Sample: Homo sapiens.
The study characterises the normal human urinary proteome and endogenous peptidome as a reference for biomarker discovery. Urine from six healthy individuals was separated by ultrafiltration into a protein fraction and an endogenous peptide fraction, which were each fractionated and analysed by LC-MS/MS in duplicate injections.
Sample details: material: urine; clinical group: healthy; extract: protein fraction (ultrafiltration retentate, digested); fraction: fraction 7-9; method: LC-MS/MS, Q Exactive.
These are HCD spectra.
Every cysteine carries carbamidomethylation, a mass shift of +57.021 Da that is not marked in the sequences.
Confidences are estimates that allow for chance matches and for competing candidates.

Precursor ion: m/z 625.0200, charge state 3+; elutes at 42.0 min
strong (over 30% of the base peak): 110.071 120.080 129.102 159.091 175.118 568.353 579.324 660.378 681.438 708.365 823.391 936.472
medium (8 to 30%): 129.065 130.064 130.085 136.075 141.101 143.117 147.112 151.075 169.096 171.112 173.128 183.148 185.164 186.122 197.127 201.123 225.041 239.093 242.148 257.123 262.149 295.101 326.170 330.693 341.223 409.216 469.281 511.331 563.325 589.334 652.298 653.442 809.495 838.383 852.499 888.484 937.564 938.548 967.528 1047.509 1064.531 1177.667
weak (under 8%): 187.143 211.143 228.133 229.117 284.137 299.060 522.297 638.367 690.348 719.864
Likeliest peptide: RLAGLGLQQLDEGLFSR
Probability: 0.90
Could also be: -
Modifications: none | Elemental formula: C82H137N25O25 | Monoisotopic mass: 1872.0217 Da | Mass error: +8.8 ppm | Cleavages seen: 13 of 16 | From protein: Vasorin (VASN, Q6EMK4) | Residues whose order the peaks leave open: R1-A3, G4-L5
Peak assignments:
* 568.35 = b6
* 823.39 = y7
* 120.08 = imm F
* 681.44 = b7
* 708.37 = y6
* 579.32 = y5
* 936.47 = y8
* 175.12 = y1
* 809.50 = b8
* 653.44 = a7
* 1064.53 = y9
* 409.22 = y3
* 511.33 = b5
* 262.15 = y2
* 201.12 = int LD-CO
* 143.12 = int GL-CO
* 341.22 = b3
* 129.07 = int AG
* 242.15 = int LQ
* 1047.51 = y9-NH3
* 469.28 = b9++
* 171.11 = int GL
* 257.12 = int QQ
* 228.13 = int GLG
* 229.12 = int LD
* 522.30 = y4
* 690.35 = y6-H2O
Likely co-fragmented peptide: IHSEGQWVTLPAPLDTINVHLR (4+), giving y5 638.37, b6 652.30, b7 838.38, y7 852.50, y8 967.53, y10 1177.67